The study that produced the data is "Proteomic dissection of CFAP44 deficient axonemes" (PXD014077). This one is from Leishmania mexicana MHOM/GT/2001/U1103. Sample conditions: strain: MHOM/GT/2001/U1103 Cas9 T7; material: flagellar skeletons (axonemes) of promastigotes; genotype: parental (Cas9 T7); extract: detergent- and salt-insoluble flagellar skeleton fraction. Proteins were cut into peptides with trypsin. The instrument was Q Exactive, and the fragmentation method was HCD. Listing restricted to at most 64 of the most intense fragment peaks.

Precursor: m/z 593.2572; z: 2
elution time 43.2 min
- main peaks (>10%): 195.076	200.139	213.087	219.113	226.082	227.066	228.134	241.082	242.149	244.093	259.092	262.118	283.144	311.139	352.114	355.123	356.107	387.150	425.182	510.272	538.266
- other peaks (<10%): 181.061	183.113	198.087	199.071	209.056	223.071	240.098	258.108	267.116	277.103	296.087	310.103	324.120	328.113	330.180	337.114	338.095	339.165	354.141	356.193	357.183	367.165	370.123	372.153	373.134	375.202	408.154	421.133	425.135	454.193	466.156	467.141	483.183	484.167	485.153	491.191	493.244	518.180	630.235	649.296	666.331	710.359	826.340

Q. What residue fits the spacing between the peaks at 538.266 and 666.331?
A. The step is 128.065; glutamine (Q) has residue mass 128.059 and matches it.

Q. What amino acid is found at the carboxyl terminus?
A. Glutamate, symbol E.

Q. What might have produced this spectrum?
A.
  YFNIQDQEE (confidence 99%)

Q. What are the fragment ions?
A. y2 (277.103); b2 (311.139); b3 (425.182); b4 (538.266); b5 (666.331); y2-H2O (259.092); y3-H2O (387.150); y5-H2O (630.235); b3-NH3 (408.154); b5-NH3 (649.296); a2 (283.144); a4 (510.272); int(DQE-H2O) (355.123); int(NIQ) (356.193); int(QDQ) (372.153); int(DQE) (373.134); int(FNI) (375.202)

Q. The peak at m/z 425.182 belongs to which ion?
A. The peak at m/z 425.182 belongs to b3, i.e. the first 3 residues (YFN), charge 1+.